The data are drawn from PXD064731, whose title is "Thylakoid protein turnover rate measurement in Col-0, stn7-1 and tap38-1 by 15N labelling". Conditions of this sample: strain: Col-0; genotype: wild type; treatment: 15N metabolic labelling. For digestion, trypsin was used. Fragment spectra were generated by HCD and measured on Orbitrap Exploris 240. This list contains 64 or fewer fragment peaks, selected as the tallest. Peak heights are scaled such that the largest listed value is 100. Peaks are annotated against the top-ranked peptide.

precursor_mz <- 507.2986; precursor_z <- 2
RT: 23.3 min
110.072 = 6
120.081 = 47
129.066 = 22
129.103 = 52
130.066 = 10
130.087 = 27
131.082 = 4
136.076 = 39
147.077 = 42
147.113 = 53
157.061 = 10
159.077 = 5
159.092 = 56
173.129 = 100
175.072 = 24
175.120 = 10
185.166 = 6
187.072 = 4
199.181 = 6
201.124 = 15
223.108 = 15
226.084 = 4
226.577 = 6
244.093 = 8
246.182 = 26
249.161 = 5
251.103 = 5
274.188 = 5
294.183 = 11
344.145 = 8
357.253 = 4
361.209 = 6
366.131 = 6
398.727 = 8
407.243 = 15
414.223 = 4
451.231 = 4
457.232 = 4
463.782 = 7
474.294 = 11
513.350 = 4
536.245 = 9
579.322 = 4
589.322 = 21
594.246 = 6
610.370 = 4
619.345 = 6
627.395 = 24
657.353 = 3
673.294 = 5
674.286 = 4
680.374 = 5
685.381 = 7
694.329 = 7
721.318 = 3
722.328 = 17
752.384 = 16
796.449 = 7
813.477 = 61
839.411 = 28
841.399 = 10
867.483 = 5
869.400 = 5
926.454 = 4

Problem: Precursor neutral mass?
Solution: 1012.583 Da, the result of (m/z minus 1.00728) times 2.

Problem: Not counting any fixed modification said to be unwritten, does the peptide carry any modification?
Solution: No modification to report.

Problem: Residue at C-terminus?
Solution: That is lysine (K).

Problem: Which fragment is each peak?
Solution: 129.103 -> y1-H2O; 130.087 -> y1-NH3; 147.113 -> y1; 159.092 -> Imm-W; 173.129 -> a2; 201.124 -> b2; 357.253 -> y3; 398.727 -> y6-NH3^2; 407.243 -> y6^2; 457.232 -> internal WNR; 463.782 -> y7^2; 513.350 -> y4; 610.370 -> y5-NH3; 627.395 -> y5; 657.353 -> b5; 796.449 -> y6-NH3; 813.477 -> y6; 867.483 -> b7

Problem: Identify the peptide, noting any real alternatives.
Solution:
- SLWNRPLK (near certain)